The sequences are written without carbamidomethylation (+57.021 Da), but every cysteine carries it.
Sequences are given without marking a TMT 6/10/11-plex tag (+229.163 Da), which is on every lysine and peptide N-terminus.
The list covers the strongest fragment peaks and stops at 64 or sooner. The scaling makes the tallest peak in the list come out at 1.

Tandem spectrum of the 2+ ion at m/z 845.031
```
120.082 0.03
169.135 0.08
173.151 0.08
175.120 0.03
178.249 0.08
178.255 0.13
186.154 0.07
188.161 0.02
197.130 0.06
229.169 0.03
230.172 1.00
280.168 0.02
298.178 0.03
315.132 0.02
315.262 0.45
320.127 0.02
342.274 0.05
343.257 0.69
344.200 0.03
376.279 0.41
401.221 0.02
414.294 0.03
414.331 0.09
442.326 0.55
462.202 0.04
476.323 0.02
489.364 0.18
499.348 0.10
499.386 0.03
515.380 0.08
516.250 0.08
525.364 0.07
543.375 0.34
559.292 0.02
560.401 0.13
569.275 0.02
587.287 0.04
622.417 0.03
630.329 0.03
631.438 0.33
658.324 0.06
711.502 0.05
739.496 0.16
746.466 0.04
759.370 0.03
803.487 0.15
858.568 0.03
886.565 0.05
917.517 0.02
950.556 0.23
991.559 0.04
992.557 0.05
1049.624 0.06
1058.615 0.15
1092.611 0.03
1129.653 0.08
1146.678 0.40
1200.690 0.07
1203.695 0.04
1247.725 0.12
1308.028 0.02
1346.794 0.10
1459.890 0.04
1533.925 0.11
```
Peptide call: IVTPVFGDAAIK
Certainty: very high
Matched intensity: 84%
Protein: NMT1/THI5 like domain protein (Dhaf_4555, B8FWQ8)
Species: Desulfitobacterium hafniense
Fragment matches:
230.172  whole tag
343.257  b1
442.326  b2
315.262  a1
376.279  y1
1146.678  y9
543.375  b3
631.438  y4
950.556  y7
489.364  y2
739.496  b5
803.487  y6
1058.615  b8
560.401  y3
1247.725  y10
1346.794  y11
414.331  a2
169.135  int PV-CO
1129.653  b9
516.250  int PVFGD
515.380  a3
525.364  b3-H2O
1200.690  b10
197.130  int PV
1049.624  y8
711.502  a5
886.565  b6
746.466  y5
587.287  int PVFGDA
858.568  a6
120.082  Imm-F
344.200  int PVF
622.417  b4-H2O
298.178  int VTP
320.127  int FGD
280.168  int VTP-H2O
315.132  int GDAA
401.221  int PVFG

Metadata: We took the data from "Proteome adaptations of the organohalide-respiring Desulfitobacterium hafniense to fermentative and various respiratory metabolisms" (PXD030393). organism=Desulfitobacterium hafniense DCB-2. Digest: trypsin. Which instrument and fragmentation? Orbitrap Fusion Lumos and HCD.